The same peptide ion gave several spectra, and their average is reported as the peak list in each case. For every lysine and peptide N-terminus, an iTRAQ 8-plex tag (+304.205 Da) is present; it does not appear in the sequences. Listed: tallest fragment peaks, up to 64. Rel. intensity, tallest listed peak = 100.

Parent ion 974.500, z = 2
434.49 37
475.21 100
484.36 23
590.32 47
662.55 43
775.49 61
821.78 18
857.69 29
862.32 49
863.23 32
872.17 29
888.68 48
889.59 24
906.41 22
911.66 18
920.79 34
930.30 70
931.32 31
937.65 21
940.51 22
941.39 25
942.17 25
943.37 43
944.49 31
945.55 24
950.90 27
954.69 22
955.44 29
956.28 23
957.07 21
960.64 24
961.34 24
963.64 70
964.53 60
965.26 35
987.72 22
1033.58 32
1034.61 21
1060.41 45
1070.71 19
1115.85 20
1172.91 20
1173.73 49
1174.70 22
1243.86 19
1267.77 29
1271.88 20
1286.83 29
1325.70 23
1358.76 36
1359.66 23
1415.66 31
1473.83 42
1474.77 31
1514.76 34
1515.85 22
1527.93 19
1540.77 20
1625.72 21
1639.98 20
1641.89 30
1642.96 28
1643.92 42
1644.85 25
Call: EVEILVQQDDGGGER (99%)
Chemical formula: C74[13C]7H134N23[15N]O31 | Calculated mass: 1946.9852 Da | Explained intensity: 41% | Protein: ABC transporter F family member 1 (ABCF1, Q9FJH6) | Protein's organism: Arabidopsis thaliana | Stretches of unproven order: G11-R15
Marked peaks: 434.49 is b1, 475.21 is y5, 590.32 is y6, 662.55 is b3, 775.49 is b4, 888.68 is b5, 889.59 is b5 isotope, 961.34 is y9, 965.26 is parent-H2O 2+, 987.72 is b6, 1060.41 is y10, 1115.85 is b7, 1173.73 is y11, 1174.70 is y11 isotope, 1243.86 is b8, 1286.83 is y12, 1358.76 is b9, 1359.66 is b9 isotope, 1415.66 is y13, 1473.83 is b10, 1474.77 is b10 isotope, 1514.76 is y14, 1515.85 is y14 isotope

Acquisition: The biological source of the sample is Arabidopsis thaliana. The method of fragmentation was CID. Fragment m/z values are accurate only to about 0.5.